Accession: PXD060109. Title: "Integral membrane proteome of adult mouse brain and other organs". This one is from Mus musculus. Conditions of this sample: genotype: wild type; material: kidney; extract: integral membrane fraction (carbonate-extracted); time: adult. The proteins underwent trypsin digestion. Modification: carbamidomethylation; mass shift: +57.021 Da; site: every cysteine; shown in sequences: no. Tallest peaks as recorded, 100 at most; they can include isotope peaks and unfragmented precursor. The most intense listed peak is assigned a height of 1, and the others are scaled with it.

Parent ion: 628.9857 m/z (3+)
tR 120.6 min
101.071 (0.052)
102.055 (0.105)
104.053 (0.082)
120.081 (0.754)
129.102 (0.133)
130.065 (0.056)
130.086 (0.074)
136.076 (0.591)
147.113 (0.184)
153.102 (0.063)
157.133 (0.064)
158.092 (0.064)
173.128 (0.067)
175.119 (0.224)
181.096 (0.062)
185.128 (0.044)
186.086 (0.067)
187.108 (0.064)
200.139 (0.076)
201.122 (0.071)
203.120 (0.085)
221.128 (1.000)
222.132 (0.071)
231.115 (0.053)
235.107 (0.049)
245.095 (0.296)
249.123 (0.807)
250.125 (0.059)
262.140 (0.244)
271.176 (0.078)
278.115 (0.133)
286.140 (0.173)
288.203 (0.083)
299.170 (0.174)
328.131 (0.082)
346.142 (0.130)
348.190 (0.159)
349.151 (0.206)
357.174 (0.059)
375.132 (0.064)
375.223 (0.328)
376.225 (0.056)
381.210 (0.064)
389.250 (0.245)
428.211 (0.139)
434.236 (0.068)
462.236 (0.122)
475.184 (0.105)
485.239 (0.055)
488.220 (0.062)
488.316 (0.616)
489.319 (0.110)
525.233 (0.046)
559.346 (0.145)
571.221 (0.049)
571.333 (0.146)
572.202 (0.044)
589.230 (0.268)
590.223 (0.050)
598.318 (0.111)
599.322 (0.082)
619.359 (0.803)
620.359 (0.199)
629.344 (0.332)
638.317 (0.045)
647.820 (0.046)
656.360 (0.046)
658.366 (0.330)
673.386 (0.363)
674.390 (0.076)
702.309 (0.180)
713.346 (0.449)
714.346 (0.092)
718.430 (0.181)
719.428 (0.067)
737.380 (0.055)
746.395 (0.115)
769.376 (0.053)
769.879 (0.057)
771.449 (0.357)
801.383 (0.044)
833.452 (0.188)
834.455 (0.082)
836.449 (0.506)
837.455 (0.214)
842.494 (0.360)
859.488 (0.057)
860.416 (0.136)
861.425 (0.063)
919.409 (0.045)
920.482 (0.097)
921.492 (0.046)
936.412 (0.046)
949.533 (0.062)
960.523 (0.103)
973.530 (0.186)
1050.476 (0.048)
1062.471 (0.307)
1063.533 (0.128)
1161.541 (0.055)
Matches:
- TFVPM[Oxidation]TENIYNAIIDK (0.99)
Modifications: oxidation on M5
Error: +0.7 ppm
Backbone bonds with an ion: 9 of 15
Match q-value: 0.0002
Source protein: Long-chain fatty acid transport protein 2 (Slc27a2, O35488)
Organism: Mus musculus
Observed mass: 1883.935 Da
Fragment annotation: 221.128 a2, 249.123 b2, 120.081 immonium F, 136.076 immonium Y, 836.449 y7, 673.386 y6, 375.223 y3, 589.230 internal PM[Oxidation]TEN, 262.140 y2, 837.455 y7+i, 349.151 internal YNA, 147.113 y1, 702.309 internal PM[Oxidation]TENI, 299.170 internal NAI, 348.190 b3, 559.346 y5, 129.102 y1-18, 346.142 internal PM[Oxidation]T, 462.236 internal IYNA, 102.055 immonium E, 475.184 internal PM[Oxidation]TE, 104.053 immonium M, 328.131 internal PM[Oxidation]T-18, 674.390 y6+i, 130.086 y1-17, 222.132 a2+i, 949.533 y8, 250.125 b2+i, 357.174 internal ENI, 769.879 y13^2+i, 376.225 y3+i, 737.380 y13-64^2, 231.115 b2-18, 769.376 y13^2, 936.412 b8, 656.360 y6-17
Apparently also in the isolation window: GDIMAISPWIR/2 at m/z 629.83, with 175.119 y1, 286.140 b3, 288.203 y2, 488.220 b5, 571.333 y4, 658.366 y5, 771.449 y6, 973.530 y8